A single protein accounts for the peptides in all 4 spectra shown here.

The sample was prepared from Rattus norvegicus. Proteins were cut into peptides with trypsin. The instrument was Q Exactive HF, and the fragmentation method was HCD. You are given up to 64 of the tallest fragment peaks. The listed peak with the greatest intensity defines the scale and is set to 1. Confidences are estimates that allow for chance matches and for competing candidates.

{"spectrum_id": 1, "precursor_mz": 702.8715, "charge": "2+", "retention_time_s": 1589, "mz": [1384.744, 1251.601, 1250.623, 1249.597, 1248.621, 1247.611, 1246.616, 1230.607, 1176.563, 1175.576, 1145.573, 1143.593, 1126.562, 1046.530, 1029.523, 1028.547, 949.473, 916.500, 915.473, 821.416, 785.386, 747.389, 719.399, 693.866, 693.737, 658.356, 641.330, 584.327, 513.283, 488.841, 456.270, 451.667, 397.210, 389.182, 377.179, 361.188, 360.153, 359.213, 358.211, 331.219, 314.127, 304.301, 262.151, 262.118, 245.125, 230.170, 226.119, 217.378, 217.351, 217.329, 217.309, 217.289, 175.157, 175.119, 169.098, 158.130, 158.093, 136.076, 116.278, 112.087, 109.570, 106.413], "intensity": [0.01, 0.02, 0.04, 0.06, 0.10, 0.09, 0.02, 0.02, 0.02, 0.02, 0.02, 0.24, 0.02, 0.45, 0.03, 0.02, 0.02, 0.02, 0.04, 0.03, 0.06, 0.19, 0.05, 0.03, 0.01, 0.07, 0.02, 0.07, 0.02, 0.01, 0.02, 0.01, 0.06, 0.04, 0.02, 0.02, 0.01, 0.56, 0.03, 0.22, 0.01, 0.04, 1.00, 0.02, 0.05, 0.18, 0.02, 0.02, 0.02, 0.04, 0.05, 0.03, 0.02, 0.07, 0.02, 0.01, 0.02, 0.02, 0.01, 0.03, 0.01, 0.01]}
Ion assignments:
175.119 → y1 +R
262.151 → y2 +S
377.179 → y3 +D
658.356 → y6 +PAL
821.416 → y7 +Y
949.473 → y9 +GA
1046.530 → y10 +P
359.213 → b1 +[TMT6plex]-E
456.270 → b2 +P
513.283 → b3 +G
584.327 → b4 +A
747.389 → b5 +Y
915.473 → b7 +PA
1028.547 → b8 +L
1143.593 → b9 +D
1230.607 → b10 +S
158.093 → y1-NH3
245.125 → y2-NH3
360.153 → y3-NH3
641.330 → y6-NH3
331.219 → a1
719.399 → a5
693.866 → parent-H2O²⁺
169.098 → internal PA
226.119 → internal PGA
389.182 → internal PGAY
397.210 → internal PALD
112.087 → Imm-R-NH3
136.076 → Imm-Y
230.170 → cleaved tag
Leading candidate: [TMT6plex]-EPGAYPALDSR [99%]

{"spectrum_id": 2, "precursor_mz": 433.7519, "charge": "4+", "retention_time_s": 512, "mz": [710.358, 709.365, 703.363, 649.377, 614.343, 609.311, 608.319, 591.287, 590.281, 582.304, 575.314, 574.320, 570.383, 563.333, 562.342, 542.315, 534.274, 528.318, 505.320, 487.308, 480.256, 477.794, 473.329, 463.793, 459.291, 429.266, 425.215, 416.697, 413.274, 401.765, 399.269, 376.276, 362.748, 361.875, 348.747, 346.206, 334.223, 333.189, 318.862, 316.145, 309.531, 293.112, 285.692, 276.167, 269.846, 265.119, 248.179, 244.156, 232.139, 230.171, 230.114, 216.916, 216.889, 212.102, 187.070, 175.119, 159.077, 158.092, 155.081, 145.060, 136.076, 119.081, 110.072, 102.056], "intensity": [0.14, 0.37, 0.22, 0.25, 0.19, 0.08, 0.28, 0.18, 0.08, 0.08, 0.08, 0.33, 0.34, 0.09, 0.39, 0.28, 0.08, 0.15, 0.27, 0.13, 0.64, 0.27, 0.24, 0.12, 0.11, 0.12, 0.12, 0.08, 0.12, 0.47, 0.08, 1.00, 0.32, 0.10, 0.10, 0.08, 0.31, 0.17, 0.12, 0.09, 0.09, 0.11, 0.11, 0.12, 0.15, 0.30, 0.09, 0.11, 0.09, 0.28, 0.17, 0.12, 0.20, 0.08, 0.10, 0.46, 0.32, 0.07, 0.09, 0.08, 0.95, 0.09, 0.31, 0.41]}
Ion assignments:
376.276 → y1 +K[TMT6plex]
505.320 → y2 +E
562.342 → y3 +G
649.377 → y4 +S
362.748 → b2²⁺ +[TMT6plex]-K[TMT6plex]H
413.274 → b3²⁺ +T
477.794 → b4²⁺ +E
318.862 → b4³⁺
542.315 → b5²⁺ +E
361.875 → b5³⁺
614.343 → b7²⁺ +SG
487.308 → y2-H2O
244.156 → y2-H2O²⁺
102.056 → Imm-E
110.072 → Imm-H
230.171 → cleaved tag
Leading candidate: [TMT6plex]-K[TMT6plex]HTEESGEK[TMT6plex] [99%]

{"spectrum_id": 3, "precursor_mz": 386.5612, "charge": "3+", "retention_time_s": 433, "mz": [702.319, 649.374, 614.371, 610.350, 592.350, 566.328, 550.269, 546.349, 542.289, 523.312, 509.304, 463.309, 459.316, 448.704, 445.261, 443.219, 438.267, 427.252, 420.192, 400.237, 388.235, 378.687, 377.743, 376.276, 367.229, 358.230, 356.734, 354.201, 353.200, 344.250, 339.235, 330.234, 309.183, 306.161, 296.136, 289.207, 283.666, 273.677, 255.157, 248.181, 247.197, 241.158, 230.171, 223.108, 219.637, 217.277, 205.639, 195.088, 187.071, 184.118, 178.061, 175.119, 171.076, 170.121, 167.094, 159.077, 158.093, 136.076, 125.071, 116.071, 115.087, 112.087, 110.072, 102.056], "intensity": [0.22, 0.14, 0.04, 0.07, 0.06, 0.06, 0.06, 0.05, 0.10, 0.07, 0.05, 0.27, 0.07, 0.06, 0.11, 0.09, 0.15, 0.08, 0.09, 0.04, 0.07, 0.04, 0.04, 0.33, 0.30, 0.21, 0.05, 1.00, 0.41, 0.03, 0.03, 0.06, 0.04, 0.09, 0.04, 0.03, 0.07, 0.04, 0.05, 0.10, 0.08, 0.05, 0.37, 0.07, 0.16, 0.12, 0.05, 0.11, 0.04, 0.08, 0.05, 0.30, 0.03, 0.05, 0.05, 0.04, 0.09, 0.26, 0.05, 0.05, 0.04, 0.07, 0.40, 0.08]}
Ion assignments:
376.276 → y1 +K[TMT6plex]
463.309 → y2 +S
592.350 → y3 +E
649.374 → y4 +G
367.229 → b1 +[TMT6plex]-H
184.118 → b1²⁺
438.267 → b2 +A
219.637 → b2²⁺
509.304 → b3 +A
255.157 → b3²⁺
566.328 → b4 +G
283.666 → b4²⁺
339.235 → a1
102.056 → Imm-E
110.072 → Imm-H
230.171 → cleaved tag
Leading candidate: [TMT6plex]-HAAGESK[TMT6plex] [99%]

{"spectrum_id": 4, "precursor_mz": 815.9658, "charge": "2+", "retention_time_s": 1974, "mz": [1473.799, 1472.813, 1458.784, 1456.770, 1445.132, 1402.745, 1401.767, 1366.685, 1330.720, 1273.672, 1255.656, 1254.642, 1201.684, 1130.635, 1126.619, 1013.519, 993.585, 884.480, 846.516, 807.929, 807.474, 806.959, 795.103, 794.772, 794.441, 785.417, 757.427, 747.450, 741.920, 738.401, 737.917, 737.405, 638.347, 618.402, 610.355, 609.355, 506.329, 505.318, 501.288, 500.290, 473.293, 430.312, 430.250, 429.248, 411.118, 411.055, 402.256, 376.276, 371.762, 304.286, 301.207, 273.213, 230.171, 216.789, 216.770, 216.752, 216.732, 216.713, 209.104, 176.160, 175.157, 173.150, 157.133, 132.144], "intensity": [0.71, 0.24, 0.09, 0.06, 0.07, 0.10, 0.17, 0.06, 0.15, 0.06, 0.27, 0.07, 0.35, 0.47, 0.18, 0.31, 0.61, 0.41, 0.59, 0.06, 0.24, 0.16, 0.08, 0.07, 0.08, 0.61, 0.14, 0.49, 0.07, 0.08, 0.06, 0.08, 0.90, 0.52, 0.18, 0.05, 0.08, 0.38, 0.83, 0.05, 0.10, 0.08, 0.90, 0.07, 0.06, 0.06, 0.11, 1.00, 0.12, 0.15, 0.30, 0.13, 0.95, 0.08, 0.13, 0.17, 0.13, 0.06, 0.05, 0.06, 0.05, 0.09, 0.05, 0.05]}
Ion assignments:
376.276 → y1 +K[TMT6plex]
505.318 → y2 +E
618.402 → y3 +L
747.450 → y4 +E
846.516 → y5 +V
993.585 → y6 +F
1130.635 → y7 +H
1201.684 → y8 +A
1330.720 → y9 +E
301.207 → b1 +[TMT6plex]-A
430.250 → b2 +E
501.288 → b3 +A
638.347 → b4 +H
785.417 → b5 +F
884.480 → b6 +V
1013.519 → b7 +E
1126.619 → b8 +L
1255.656 → b9 +E
273.213 → a1
402.256 → a2
473.293 → a3
610.355 → a4
806.959 → parent-H2O²⁺
209.104 → internal AH
230.171 → cleaved tag
Leading candidate: [TMT6plex]-AEAHFVELEK[TMT6plex] [99%]

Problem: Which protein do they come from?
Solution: Secretogranin-1 (Chgb, O35314).

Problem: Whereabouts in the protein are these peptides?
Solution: KHTEESGEK (185-193), AEAHFVELEK (216-225), HAAGESK (304-310), EPGAYPALDSR (420-430).

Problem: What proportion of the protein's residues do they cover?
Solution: 37 of 675 amino acid residues (5%).